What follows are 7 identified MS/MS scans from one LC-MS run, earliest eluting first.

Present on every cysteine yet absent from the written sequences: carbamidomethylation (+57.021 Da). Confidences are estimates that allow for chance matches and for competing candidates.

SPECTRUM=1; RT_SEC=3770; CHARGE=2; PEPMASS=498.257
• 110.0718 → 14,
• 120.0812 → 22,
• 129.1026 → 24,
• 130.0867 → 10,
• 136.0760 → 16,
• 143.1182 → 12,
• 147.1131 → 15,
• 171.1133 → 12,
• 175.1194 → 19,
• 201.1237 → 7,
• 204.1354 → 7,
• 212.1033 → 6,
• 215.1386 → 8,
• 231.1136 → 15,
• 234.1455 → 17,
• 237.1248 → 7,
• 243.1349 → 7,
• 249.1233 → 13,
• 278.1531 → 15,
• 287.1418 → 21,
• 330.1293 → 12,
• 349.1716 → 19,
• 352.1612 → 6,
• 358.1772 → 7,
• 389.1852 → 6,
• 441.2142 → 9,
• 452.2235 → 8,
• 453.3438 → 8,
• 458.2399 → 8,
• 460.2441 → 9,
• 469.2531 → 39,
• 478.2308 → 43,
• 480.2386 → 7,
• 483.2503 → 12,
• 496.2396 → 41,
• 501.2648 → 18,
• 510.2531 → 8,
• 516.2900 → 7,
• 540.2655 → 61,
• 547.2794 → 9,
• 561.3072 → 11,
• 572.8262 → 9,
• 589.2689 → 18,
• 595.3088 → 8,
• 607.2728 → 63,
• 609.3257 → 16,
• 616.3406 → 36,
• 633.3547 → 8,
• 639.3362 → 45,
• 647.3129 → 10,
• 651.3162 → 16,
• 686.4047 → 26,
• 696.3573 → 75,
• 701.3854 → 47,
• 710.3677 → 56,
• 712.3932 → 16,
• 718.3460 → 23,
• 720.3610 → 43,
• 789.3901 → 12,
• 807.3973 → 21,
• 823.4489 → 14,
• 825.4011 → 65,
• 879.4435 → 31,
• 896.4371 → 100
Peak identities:
| m/z | ion |
|---|---|
| 147.11 | y_1 |
| 234.15 | y_2 |
| 349.17 | y_3 |
| 496.24 | y_4 |
| 609.33 | y_5 |
| 696.36 | y_6 |
| 825.40 | y_7 |
| 896.44 | y_8 |
| 171.11 | b_2 |
| 129.10 | y_1-H2O |
| 130.09 | y_1-NH3 |
| 478.23 | y_4-H2O |
| 807.40 | y_7-H2O |
| 143.12 | a_2 |
| 120.08 | immonium F |
Top hit: VAESLFDSK
Assignment confidence: 99%
Calculated mass: 994.4971 Da
Bonds covered: 8 of 8
Order not shown by the fragments: none

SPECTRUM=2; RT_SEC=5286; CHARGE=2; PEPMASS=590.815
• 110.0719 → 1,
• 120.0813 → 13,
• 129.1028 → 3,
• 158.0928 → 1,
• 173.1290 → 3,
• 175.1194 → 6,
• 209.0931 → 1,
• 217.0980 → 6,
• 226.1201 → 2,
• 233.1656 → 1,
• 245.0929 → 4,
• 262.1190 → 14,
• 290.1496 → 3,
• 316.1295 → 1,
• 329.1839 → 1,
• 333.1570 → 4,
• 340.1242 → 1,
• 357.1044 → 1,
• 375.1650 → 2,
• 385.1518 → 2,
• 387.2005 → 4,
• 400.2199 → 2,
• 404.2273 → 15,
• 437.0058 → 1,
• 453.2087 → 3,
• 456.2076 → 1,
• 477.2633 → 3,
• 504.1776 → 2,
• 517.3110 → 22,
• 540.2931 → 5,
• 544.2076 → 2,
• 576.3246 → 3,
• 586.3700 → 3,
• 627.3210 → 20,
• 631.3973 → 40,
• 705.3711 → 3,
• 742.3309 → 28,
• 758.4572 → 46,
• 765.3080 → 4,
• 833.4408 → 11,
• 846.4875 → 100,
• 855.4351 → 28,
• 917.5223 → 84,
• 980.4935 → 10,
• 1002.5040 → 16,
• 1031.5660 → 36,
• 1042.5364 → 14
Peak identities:
| m/z | ion |
|---|---|
| 477.26 | y_5 |
| 576.32 | y_6 |
| 705.37 | y_7 |
| 833.44 | y_9 |
| 980.49 | y_10 |
| 387.20 | b_4-H2O |
| 173.13 | a_2 |
| 120.08 | immonium F |
Top hit: SIFGAEVSVGSK
Assignment confidence: 90%
Calculated mass: 1179.6136 Da
Bonds covered: 5 of 11
Order not shown by the fragments: S1-I2, G4-A5, S8-K12

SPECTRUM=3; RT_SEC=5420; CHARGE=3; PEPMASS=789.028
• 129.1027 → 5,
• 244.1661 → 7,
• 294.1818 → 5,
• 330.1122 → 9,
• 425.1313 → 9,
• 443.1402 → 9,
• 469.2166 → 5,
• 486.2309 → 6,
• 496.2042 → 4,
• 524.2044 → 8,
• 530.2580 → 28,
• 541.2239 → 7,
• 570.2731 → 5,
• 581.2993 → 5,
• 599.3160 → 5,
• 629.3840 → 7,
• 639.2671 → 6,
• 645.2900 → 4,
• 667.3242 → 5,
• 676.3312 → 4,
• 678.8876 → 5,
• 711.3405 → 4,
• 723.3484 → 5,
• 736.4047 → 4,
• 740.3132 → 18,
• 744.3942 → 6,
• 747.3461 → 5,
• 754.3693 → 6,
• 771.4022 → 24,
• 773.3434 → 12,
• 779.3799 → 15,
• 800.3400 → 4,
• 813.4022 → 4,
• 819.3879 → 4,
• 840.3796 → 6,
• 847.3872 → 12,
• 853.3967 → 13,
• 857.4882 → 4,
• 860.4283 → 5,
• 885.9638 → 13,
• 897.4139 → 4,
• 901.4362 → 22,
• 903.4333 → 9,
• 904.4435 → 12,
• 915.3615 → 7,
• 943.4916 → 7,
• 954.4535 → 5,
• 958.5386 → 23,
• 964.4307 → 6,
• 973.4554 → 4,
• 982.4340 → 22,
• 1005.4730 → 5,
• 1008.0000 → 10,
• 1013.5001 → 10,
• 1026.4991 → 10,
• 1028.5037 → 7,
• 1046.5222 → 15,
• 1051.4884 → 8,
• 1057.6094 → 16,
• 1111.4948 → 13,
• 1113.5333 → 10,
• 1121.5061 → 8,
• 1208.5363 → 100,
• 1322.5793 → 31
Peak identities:
| m/z | ion |
|---|---|
| 294.18 | y_2 |
| 639.27 | y_5 |
| 740.31 | y_6 |
| 853.40 | y_7 |
| 982.43 | y_8 |
| 1111.49 | y_9 |
| 1208.54 | y_10 |
| 1322.58 | y_11 |
| 847.39 | y_15^2+ |
| 813.40 | b_15^2+ |
| 129.10 | y_1-H2O |
| 964.43 | y_8-H2O |
| 443.14 | b_4-NH3 |
| 541.22 | b_5-H2O |
| 711.34 | b_7-H2O |
| 840.38 | b_8-H2O |
| 570.27 | b_11-H2O^2+ |
Top hit: QDDTVIGEGKNPEELTDDDFK
Assignment confidence: 90%
Calculated mass: 2364.0605 Da
Bonds covered: 9 of 20
Order not shown by the fragments: Q1-I6, G7-K10, F20-K21
Probably mixed in: EAM[+15.9949]EDGEIDGNKVTLDWAKPK (3+, m/z 788.05): y_2 244.17, y_5 629.38, y_7 857.49, y_8 958.54, y_9 1057.61

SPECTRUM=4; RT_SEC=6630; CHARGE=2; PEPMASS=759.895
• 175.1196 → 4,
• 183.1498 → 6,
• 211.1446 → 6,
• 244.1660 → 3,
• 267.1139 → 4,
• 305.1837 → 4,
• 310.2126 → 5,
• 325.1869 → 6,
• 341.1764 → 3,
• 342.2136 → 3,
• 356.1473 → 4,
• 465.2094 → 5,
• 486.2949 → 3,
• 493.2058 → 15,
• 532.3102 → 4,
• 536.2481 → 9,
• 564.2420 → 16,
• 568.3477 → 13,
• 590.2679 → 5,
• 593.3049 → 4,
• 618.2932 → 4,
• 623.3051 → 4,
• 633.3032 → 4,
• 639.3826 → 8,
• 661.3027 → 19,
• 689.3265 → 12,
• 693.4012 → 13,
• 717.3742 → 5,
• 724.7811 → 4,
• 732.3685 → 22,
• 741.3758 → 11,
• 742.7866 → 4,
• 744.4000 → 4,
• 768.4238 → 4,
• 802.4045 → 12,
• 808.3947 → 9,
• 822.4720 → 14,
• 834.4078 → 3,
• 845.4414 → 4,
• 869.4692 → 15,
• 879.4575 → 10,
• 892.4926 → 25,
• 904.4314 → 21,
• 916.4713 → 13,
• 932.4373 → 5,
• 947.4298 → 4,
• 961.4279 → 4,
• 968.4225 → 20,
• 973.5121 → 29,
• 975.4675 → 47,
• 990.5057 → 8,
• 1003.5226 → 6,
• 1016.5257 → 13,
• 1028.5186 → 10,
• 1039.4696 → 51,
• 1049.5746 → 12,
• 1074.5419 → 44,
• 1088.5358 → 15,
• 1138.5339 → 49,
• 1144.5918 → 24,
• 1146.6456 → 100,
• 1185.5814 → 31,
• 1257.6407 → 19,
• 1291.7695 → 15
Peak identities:
| m/z | ion |
|---|---|
| 175.12 | y_1 |
| 808.39 | y_7 |
| 968.42 | y_8 |
| 1039.47 | y_9 |
| 1138.53 | y_10 |
| 618.29 | y_5-H2O |
| 689.33 | y_6-H2O |
| 744.40 | y_7-CH4SO |
| 904.43 | y_8-CH4SO |
| 975.47 | y_9-CH4SO |
| 1074.54 | y_10-CH4SO |
Top hit: GIPIVACTAM[+15.9949]SLNR
Assignment confidence: 90%
Calculated mass: 1517.7694 Da
Bonds covered: 5 of 13
Order not shown by the fragments: G1-I4, T8-N13

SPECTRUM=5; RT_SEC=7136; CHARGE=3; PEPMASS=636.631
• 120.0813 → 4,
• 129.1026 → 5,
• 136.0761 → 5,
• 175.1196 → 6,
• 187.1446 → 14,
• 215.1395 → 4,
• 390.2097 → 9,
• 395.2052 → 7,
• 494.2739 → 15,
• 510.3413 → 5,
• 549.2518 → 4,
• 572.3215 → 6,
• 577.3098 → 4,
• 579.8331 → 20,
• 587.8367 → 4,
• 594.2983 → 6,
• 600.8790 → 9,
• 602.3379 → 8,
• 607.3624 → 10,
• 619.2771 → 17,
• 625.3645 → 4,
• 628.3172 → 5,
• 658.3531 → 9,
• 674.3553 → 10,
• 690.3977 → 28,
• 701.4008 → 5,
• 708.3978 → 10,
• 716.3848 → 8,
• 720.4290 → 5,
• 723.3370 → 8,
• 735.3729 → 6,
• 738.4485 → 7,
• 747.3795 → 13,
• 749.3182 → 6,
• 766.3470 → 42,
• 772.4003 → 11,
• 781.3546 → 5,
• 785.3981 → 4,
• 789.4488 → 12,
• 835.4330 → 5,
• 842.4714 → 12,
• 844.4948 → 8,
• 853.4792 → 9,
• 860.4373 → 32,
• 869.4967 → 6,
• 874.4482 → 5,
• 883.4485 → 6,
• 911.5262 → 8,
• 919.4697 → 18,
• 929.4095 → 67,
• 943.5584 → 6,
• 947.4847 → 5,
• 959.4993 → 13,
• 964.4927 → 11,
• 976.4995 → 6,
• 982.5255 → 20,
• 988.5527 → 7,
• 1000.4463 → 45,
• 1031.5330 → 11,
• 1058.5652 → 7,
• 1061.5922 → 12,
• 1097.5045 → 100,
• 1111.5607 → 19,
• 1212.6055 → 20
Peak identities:
| m/z | ion |
|---|---|
| 187.14 | y_3^2+ |
| 510.34 | y_4 |
| 625.36 | y_5 |
| 738.45 | y_6 |
| 853.48 | y_7 |
| 982.53 | y_8 |
| 1111.56 | y_9 |
| 1212.61 | y_10 |
| 215.14 | b_2 |
| 129.10 | y_1-H2O |
| 607.36 | y_5-H2O |
| 720.43 | y_6-H2O |
| 964.49 | y_8-H2O |
Top hit: TLCSSM[+15.9949]TEEDIDHLIK
Assignment confidence: 99%
Calculated mass: 1906.8652 Da
Bonds covered: 9 of 15
Order not shown by the fragments: T1-L2, C3-M6, L14-K16
Probably mixed in: VHSAVITVPAYFNDSQR (3+, m/z 635.33): y_1 175.12, y_3 390.21, b_4 395.21, b_5 494.27, y_5 619.28, y_6 766.35, y_7 929.41, y_8 1000.45, y_9 1097.50

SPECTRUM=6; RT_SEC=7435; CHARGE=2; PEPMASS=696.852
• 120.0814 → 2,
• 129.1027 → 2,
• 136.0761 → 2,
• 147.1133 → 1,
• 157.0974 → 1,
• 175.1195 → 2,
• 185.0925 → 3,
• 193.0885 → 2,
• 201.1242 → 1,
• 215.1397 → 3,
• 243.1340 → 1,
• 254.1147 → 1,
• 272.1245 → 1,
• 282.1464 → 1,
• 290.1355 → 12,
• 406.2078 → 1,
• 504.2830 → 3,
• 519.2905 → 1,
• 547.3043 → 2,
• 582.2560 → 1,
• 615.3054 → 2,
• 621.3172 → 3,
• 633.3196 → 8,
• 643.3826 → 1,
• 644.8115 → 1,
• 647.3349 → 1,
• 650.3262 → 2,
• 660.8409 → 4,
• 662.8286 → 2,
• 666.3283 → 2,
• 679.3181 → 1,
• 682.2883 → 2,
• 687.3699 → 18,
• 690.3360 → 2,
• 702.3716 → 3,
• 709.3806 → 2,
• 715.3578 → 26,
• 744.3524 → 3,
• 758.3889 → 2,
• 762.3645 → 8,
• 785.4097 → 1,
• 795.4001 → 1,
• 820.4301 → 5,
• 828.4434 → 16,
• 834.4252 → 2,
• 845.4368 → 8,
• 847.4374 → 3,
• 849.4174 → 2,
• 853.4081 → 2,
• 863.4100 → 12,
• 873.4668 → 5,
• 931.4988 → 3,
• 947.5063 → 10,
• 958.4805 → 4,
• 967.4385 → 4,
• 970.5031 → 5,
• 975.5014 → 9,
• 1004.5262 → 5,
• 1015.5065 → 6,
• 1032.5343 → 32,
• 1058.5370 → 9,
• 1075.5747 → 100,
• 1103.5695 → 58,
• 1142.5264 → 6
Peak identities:
| m/z | ion |
|---|---|
| 290.14 | y_3 |
| 715.36 | b_6 |
| 828.44 | b_7 |
| 1032.53 | b_9 |
| 1103.57 | b_10 |
| 272.12 | y_3-H2O |
| 406.21 | b_7-NH3^2+ |
| 958.48 | b_8-NH3 |
| 1015.51 | b_9-NH3 |
| 1075.57 | a_10 |
| 120.08 | immonium F |
Top hit: RLVACDIFGAPSS
Assignment confidence: 90%
Calculated mass: 1391.6867 Da
Bonds covered: 4 of 12
Order not shown by the fragments: R1-D6, F8-G9, P11-S13

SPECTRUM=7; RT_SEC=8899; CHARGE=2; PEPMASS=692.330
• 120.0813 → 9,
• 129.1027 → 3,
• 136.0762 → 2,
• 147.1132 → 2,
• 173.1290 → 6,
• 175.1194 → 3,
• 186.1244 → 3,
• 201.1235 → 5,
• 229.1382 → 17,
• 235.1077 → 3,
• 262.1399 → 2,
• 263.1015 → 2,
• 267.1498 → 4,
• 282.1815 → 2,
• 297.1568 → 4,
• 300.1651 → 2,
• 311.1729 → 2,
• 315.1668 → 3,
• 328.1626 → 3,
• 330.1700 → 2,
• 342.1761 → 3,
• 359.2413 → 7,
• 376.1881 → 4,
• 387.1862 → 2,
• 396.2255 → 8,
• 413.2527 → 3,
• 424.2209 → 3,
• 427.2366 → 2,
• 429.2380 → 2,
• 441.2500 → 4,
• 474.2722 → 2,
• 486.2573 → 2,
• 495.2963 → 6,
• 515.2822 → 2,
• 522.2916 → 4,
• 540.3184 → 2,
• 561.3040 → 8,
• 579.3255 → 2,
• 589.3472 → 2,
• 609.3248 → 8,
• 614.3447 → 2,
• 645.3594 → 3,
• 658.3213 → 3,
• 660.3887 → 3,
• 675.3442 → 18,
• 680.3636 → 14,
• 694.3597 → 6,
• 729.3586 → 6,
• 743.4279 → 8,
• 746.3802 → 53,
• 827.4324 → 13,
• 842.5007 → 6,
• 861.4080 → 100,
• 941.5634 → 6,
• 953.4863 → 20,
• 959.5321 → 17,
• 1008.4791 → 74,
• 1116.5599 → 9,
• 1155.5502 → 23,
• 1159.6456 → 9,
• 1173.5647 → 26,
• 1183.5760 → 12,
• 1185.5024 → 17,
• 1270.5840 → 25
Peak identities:
| m/z | ion |
|---|---|
| 175.12 | y_1 |
| 359.24 | y_3 |
| 474.27 | y_4 |
| 561.30 | y_5 |
| 675.34 | y_6 |
| 746.38 | y_7 |
| 861.41 | y_8 |
| 1008.48 | y_9 |
| 1155.55 | y_10 |
| 1270.58 | y_11 |
| 376.19 | b_3 |
| 658.32 | y_6-NH3 |
| 729.36 | y_7-NH3 |
| 201.12 | a_2 |
| 235.11 | internal-DF-CO |
| 263.10 | internal-DF |
| 387.19 | internal-SDLA |
| 120.08 | immonium F |
Top hit: LDFFDANSDLAR
Assignment confidence: 99%
Calculated mass: 1382.6466 Da
Bonds covered: 10 of 11
Order not shown by the fragments: L10-A11
Probably mixed in: LGGNVVVSLEGKPL (2+, m/z 691.41): b_4 342.18, b_5 441.25, b_6 540.32, y_7 743.43, y_8 842.50

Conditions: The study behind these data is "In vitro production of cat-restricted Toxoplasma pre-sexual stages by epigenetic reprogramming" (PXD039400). The study's record names Homo sapiens and Toxoplasma gondii RH. Experimental condition: strain: RH AP2XII-1 mAID / AP2XI-2 mAID; material: infected human foreskin fibroblast cells; genotype: AP2XII-1 and AP2XI-2 conditional double knockdown (auxin-inducible degron); treatment: indole-3-acetic acid (AP2 depletion); time: 48 h; medium: DMEM with 10% fetal bovine serum. Digestion: trypsin. Instrument for these spectra: Q Exactive HF.